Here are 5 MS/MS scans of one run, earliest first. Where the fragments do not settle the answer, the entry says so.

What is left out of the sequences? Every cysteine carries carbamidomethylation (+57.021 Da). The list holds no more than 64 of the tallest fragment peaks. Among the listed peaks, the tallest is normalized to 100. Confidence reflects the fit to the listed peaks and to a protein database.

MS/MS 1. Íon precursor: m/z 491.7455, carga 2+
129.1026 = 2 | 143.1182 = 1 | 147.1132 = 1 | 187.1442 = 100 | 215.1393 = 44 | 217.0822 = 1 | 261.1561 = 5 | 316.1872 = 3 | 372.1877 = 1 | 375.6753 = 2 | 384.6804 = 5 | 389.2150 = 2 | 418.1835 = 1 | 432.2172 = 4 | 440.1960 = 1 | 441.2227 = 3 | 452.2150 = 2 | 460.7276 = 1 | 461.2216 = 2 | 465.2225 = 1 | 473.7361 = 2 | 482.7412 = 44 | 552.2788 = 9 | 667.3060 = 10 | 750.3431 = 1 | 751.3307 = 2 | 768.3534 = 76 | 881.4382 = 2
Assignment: TLTDYQNK (almost certain)
Explained intensity: 97%
Backbone bonds with an ion: 7 of 7
Annotated peaks:
129.1026 = 2 = y1-H2O | 143.1182 = 1 = none | 147.1132 = 1 = y1 | 187.1442 = 100 = a2 | 215.1393 = 44 = b2 | 217.0822 = 1 = internal TD | 261.1561 = 5 = y2 | 316.1872 = 3 = b3 | 372.1877 = 1 = y3-NH3 | 375.6753 = 2 = y6-H2O(2+) | 384.6804 = 5 = y6(2+) | 389.2150 = 2 = y3 | 418.1835 = 1 = none | 432.2172 = 4 = y7-H2O(2+) | 440.1960 = 1 = none | 441.2227 = 3 = y7(2+) | 452.2150 = 2 = none | 460.7276 = 1 = none | 461.2216 = 2 = none | 465.2225 = 1 = none | 473.7361 = 2 = none | 482.7412 = 44 = p-H2O(2+) | 552.2788 = 9 = y4 | 667.3060 = 10 = y5 | 750.3431 = 1 = y6-H2O | 751.3307 = 2 = y6-NH3 | 768.3534 = 76 = y6 | 881.4382 = 2 = y7

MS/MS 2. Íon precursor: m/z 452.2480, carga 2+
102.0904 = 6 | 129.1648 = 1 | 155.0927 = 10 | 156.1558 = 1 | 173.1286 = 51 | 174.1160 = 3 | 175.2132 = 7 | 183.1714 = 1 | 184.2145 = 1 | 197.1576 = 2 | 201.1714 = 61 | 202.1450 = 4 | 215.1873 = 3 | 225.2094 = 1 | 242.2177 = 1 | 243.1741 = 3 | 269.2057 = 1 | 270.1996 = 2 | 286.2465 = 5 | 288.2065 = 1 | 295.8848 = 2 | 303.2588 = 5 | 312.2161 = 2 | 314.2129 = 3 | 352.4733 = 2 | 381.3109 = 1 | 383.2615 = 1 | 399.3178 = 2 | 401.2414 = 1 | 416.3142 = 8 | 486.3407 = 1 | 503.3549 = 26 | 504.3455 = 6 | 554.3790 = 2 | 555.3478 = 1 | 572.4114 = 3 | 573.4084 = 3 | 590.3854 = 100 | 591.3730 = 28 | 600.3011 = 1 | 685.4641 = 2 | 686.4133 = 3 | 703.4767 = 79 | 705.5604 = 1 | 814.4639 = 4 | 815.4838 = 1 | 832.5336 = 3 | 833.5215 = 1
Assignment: AEISSLQR (about even)
Annotated peaks: none made

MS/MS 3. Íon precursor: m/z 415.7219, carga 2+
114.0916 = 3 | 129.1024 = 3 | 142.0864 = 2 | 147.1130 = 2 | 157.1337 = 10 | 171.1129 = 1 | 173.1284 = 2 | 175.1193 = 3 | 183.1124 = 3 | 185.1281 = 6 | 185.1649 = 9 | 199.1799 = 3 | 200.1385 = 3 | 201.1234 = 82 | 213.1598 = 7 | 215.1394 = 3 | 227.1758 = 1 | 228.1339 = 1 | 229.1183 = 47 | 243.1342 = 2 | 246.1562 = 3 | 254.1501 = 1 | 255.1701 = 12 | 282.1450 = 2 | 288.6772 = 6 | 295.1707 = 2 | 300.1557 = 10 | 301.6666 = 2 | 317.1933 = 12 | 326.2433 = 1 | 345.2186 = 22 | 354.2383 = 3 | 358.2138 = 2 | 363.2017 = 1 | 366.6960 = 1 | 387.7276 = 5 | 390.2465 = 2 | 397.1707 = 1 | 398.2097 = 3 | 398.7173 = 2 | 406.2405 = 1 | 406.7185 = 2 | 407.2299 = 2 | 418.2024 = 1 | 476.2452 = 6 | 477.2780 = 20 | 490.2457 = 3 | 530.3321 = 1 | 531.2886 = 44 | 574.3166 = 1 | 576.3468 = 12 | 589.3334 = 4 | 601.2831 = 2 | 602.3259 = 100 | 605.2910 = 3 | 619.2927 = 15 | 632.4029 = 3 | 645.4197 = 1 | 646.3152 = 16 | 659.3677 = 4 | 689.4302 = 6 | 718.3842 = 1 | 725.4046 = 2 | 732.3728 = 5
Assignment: DLADVAAR (almost certain)
Explained intensity: 60%
Backbone bonds with an ion: 5 of 7
Annotated peaks:
114.0916 = 3 = none | 129.1024 = 3 = none | 142.0864 = 2 = none | 147.1130 = 2 = none | 157.1337 = 10 = internal LA-CO | 171.1129 = 1 = internal VA | 173.1284 = 2 = none | 175.1193 = 3 = y1 | 183.1124 = 3 = none | 185.1281 = 6 = internal LA | 185.1649 = 9 = none | 199.1799 = 3 = none | 200.1385 = 3 = none | 201.1234 = 82 = a2 | 213.1598 = 7 = none | 215.1394 = 3 = none | 227.1758 = 1 = none | 228.1339 = 1 = none | 229.1183 = 47 = b2 | 243.1342 = 2 = none | 246.1562 = 3 = y2 | 254.1501 = 1 = none | 255.1701 = 12 = none | 282.1450 = 2 = b3-H2O | 288.6772 = 6 = none | 295.1707 = 2 = none | 300.1557 = 10 = b3 | 301.6666 = 2 = y6(2+) | 317.1933 = 12 = y3 | 326.2433 = 1 = none | 345.2186 = 22 = none | 354.2383 = 3 = none | 358.2138 = 2 = none | 363.2017 = 1 = none | 366.6960 = 1 = none | 387.7276 = 5 = none | 390.2465 = 2 = none | 397.1707 = 1 = b4-H2O | 398.2097 = 3 = none | 398.7173 = 2 = none | 406.2405 = 1 = none | 406.7185 = 2 = p-H2O(2+) | 407.2299 = 2 = none | 418.2024 = 1 = none | 476.2452 = 6 = none | 477.2780 = 20 = none | 490.2457 = 3 = none | 530.3321 = 1 = none | 531.2886 = 44 = y5 | 574.3166 = 1 = none | 576.3468 = 12 = none | 589.3334 = 4 = none | 601.2831 = 2 = none | 602.3259 = 100 = y6 | 605.2910 = 3 = none | 619.2927 = 15 = none | 632.4029 = 3 = none | 645.4197 = 1 = none | 646.3152 = 16 = none | 659.3677 = 4 = none | 689.4302 = 6 = none | 718.3842 = 1 = none | 725.4046 = 2 = none | 732.3728 = 5 = none

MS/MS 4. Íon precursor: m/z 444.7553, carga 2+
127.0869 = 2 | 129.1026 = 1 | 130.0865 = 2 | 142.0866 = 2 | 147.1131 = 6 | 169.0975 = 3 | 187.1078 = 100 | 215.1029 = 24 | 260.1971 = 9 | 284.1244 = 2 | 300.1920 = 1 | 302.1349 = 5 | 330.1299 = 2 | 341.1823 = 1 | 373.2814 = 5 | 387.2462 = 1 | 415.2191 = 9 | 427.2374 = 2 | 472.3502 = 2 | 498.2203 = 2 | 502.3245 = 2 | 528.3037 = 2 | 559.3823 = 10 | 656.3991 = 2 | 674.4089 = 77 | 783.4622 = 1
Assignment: DVDSVIIK (almost certain)
Explained intensity: 94%
Backbone bonds with an ion: 7 of 7
Annotated peaks:
127.0869 = 2 = none | 129.1026 = 1 = y1-H2O | 130.0865 = 2 = y1-NH3 | 142.0866 = 2 = none | 147.1131 = 6 = y1 | 169.0975 = 3 = none | 187.1078 = 100 = a2 | 215.1029 = 24 = b2 | 260.1971 = 9 = y2 | 284.1244 = 2 = none | 300.1920 = 1 = internal SVI | 302.1349 = 5 = a3 | 330.1299 = 2 = b3 | 341.1823 = 1 = none | 373.2814 = 5 = y3 | 387.2462 = 1 = y7(2+) | 415.2191 = 9 = internal DSVI | 427.2374 = 2 = none | 472.3502 = 2 = y4 | 498.2203 = 2 = b5-H2O | 502.3245 = 2 = none | 528.3037 = 2 = none | 559.3823 = 10 = y5 | 656.3991 = 2 = y6-H2O | 674.4089 = 77 = y6 | 783.4622 = 1 = none

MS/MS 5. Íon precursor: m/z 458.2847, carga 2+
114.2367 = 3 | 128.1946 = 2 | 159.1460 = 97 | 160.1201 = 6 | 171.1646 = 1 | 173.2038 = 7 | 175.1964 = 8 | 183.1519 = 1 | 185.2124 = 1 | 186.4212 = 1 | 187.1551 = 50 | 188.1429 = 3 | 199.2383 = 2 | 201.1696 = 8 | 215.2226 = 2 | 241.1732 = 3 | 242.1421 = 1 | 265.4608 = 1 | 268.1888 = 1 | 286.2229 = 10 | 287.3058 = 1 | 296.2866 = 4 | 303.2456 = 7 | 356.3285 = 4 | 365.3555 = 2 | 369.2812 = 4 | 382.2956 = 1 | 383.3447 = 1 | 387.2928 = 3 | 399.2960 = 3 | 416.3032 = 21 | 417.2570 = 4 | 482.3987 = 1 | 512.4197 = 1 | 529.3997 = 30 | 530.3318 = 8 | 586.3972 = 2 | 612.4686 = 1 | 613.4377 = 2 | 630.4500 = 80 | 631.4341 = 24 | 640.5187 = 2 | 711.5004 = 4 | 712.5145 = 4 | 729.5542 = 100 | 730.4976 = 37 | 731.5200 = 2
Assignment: SVVTLLQR (about even)
Annotated peaks: none made

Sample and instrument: MS/MS fragmentation: HCD. Source: synthetic peptides.